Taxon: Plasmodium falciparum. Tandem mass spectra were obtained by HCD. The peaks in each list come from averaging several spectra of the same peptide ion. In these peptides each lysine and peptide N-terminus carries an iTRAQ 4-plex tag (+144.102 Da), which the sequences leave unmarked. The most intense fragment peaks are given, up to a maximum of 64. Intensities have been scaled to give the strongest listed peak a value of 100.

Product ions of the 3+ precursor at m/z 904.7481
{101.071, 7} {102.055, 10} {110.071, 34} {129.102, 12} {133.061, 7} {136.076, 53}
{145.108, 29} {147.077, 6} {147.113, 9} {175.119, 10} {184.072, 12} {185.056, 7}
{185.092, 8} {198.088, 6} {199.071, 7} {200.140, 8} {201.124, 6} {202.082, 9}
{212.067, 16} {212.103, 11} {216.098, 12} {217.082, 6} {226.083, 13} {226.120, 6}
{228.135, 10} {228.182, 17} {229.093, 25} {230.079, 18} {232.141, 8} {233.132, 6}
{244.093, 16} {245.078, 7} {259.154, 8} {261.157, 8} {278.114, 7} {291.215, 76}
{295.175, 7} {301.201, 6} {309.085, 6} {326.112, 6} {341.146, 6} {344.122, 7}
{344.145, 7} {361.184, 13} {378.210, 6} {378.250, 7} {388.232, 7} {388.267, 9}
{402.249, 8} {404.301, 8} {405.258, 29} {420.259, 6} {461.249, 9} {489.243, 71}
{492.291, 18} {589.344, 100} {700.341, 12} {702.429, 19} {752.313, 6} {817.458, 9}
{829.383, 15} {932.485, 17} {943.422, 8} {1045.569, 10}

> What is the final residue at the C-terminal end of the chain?
That is lysine (K).

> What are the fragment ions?
y1 = 291.215, y2 = 405.258, y3 = 492.291, y4 = 589.344, y4^2+ = 295.175, y5 = 702.429, y6 = 817.458, y7 = 932.485, y8 = 1045.569, b1 = 232.141, b2 = 361.184, b3 = 489.243, b5 = 700.341, b6 = 829.383, b7 = 943.422, y2-NH3 = 388.232, a3 = 461.249, SN-H2O internal = 184.072, PS internal = 185.092, SN internal = 202.082, PN internal = 212.103, NE-CO internal = 216.098, NE-H2O internal = 226.083, QP internal = 226.120, NE internal = 244.093, NY internal = 278.114, PNE internal = 341.146, IDD internal = 344.145, immonium Q = 101.071, immonium E = 102.055, immonium Y = 136.076, cleaved tag = 145.108

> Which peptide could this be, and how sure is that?
SEQPNENGNENYM[+15.9949]IDDLPSNK (99%)

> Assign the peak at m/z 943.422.
At m/z 943.422: b7, corresponding to the first 7 residues (SEQPNEN), charge 1+.

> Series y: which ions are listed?
y1, y2, y3, y4, y5, y6, y7 and y8.

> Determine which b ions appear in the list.
b1, b2, b3, b5, b6 and b7.